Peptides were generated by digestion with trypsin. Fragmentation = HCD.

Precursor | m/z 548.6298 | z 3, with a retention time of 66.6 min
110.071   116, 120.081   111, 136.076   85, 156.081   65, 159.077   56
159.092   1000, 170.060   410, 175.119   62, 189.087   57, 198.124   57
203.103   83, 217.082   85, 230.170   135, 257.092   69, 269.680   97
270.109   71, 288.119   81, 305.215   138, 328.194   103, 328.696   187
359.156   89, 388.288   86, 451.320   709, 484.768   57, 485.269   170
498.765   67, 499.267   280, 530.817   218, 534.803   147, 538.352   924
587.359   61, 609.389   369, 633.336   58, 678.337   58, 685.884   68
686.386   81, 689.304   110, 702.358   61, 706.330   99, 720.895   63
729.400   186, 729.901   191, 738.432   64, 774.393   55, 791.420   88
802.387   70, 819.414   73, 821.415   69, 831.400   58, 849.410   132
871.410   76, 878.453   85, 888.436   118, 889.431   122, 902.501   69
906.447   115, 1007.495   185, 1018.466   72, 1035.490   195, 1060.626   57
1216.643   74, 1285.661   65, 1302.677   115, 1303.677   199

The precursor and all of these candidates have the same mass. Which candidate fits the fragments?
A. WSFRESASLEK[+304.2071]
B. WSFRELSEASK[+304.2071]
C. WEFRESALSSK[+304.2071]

The answer is B.

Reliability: 99%
Labelled peaks:
120.081 immonium F
159.077 int. AS
159.092 immonium W
189.087 int. SE-CO
217.082 int. SE
269.680 y2++
270.109 int. SEA-H2O
288.119 int. SEA
305.215 cleaved tag
451.320 y1
538.352 y2
609.389 y3
678.337 a5
685.884 y9++
686.386 y9++ 13C
689.304 b5-NH3
706.330 b5
729.400 y10++
729.901 y10++ 13C
738.432 y4
791.420 a6
802.387 b6-NH3
819.414 b6
878.453 a7
888.436 b7-H2O
889.431 b7-H2O 13C
906.447 b7
1007.495 a8
1018.466 b8-NH3
1035.490 b8